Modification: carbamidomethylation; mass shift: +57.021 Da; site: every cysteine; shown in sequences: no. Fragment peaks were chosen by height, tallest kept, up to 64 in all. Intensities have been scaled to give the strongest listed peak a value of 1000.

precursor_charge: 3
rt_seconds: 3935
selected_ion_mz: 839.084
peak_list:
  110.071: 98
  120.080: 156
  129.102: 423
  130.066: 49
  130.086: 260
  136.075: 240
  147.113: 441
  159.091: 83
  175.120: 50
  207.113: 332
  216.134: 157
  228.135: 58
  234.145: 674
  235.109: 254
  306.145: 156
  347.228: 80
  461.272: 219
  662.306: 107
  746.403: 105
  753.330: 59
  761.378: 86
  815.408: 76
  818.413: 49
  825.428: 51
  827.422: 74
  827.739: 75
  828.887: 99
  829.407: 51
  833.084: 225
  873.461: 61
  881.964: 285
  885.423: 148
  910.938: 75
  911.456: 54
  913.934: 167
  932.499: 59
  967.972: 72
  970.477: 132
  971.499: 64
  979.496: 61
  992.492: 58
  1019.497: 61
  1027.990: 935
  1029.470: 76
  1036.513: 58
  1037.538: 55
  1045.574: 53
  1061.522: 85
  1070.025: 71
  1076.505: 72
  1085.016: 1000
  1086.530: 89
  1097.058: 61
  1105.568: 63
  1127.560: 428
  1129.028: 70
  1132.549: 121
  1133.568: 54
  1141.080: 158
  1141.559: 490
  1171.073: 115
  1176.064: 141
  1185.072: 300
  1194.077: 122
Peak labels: 147.113 y1 +K, 234.145 y2 +S, 347.228 y3 +L, 461.272 y4 +N, 746.403 y7 +GLD, 1045.574 y9 +WL, 881.964 y14++, 967.972 y16++ +GD, 1070.025 y18++ +GF, 1105.568 y19++ +A, 1141.080 y20++ +A, 815.408 y21+++ +Y, 235.109 b2 +AY, 306.145 b3 +A, 753.330 b8, 662.306 b12++, 828.887 b14++ +FW, 885.423 b15++ +L, 913.934 b16++ +G, 970.477 b17++ +L, 1027.990 b18++ +D, 1085.016 b19++ +N, 1141.559 b20++ +L, 1185.072 b21++ +S, 129.102 y1-H2O, 130.086 y1-NH3, 216.134 y2-H2O, 873.461 y14-NH3++, 1061.522 y18-NH3++, 1097.058 y19-NH3++, 1076.505 b19-NH3++, 1132.549 b20-H2O++, 1176.064 b21-H2O++, 207.113 a2, 833.084 prec-H2O+++, 228.135 internal NL, 120.080 imm F, 136.075 imm Y, 159.091 imm W
First choice: AYAAGFGDRREEFWLGLDNLSK [99%]
Calculated mass: 2514.2292 Da
Share of listed intensity explained: 81%
Protein: Tenascin (Tnc, Q80YX1)
Location: 1951-1972
Species: Mus musculus
Precursor neutral mass: 2514.230 Da

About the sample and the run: The study covers Homo sapiens and Mus musculus. The sample: strain: C57BL/6; material: cerebellum; genotype: wild type; extract: whole tissue lysate (8 M urea); method: Orbitrap Exploris 480. Protease for the digest: trypsin. Frag. method: HCD.